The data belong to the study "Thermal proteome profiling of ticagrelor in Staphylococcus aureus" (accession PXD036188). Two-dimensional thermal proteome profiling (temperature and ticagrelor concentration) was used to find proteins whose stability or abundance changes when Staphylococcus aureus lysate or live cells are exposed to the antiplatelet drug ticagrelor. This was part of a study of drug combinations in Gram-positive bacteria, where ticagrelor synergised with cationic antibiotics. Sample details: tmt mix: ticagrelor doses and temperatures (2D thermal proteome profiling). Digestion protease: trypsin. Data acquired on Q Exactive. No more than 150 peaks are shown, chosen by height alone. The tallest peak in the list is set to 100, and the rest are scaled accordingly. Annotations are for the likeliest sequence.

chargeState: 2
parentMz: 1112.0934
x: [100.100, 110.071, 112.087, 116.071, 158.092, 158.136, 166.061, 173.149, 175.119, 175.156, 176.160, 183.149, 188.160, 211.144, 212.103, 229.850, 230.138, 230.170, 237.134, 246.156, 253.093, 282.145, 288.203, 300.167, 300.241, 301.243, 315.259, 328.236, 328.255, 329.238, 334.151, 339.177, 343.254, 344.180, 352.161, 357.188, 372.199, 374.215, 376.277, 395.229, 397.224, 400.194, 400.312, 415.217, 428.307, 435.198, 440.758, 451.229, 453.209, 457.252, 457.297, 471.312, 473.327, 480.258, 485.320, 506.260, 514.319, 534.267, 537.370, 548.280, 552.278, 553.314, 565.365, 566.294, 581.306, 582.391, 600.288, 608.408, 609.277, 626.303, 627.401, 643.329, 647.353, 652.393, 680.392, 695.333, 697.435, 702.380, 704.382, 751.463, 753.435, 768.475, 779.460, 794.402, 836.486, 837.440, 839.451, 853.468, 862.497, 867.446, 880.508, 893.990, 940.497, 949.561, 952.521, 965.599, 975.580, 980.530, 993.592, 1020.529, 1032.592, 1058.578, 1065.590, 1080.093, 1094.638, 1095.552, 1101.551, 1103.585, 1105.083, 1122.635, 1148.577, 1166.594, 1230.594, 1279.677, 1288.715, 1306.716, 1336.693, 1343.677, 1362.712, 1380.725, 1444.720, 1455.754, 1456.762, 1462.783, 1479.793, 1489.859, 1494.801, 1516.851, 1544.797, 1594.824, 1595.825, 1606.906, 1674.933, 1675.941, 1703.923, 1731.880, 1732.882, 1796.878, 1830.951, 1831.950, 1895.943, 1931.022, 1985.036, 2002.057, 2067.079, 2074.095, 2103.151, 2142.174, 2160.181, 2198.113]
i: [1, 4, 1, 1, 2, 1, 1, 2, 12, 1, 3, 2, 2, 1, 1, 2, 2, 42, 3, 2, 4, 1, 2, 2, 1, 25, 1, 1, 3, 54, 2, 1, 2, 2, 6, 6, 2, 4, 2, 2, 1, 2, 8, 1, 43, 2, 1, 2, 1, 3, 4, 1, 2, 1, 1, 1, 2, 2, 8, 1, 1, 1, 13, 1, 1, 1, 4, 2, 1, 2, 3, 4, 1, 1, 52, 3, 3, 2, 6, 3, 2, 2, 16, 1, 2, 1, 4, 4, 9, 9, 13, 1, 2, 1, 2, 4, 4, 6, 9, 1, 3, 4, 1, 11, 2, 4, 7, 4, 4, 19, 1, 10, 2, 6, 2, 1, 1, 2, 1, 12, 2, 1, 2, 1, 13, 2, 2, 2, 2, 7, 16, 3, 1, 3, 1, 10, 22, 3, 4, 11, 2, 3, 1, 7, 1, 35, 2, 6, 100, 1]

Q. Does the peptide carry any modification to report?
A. Yes. Mods: a TMT 6/10/11-plex tag on the N-terminus and oxidation on M14.

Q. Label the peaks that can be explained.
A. 110.071 imm. H, 112.087 imm. R-NH3, 158.092 y1-NH3, 175.119 y1, 183.149 int(PI-CO), 211.144 int(PI), 230.170 whole tag, 237.134 int(VH), 246.156 y2, 253.093 int(HD), 282.145 int(PSP), 301.243 a1, 329.238 b1, 344.180 int(TIE), 352.161 int(VHD), 357.188 y3-NH3, 374.215 y3, 395.229 int(PSPI), 397.224 int(PIW), 400.312 a2, 428.307 b2, 451.229 int(VHDV), 453.209 int(HDVT), 457.252 y4-CH4SO, 537.370 a3, 565.365 b3, 581.306 int(PSPIW), 643.329 y5-CH4SO, 652.393 a4, 680.392 b4, 751.463 a5, 779.460 b5, 853.468 y7-CH4SO, 862.497 b6-H2O, 880.508 b6, 940.497 y8-CH4SO, 965.599 a7, 975.580 b7-H2O, 993.592 b7, 1080.093 precursor-CH4SO++, 1094.638 a8, 1101.551 y9, 1103.585 precursor-NH3++, 1122.635 b8, 1166.594 y10-CH4SO, 1230.594 y10, 1279.677 y11-CH4SO, 1288.715 b10-H2O, 1306.716 b10, 1343.677 y11, 1380.725 y12-CH4SO, 1444.720 y12, 1479.793 y13-CH4SO, 1516.851 b12, 1594.824 y14-CH4SO, 1731.880 y15-CH4SO, 1830.951 y16-CH4SO, 1831.950 b14-H2O

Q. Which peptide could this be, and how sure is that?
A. {"[TMT6plex]-VVHDVTIEPSPIWM[Oxidation]QAR": "secure, 99%"}

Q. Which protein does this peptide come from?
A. Phenylalanine--tRNA ligase beta subunit (pheT, Q9AGR3), residues 228 to 244 (shared; other genes: 3).

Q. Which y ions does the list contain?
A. y1, y2, y3, y9, y10, y11 and y12.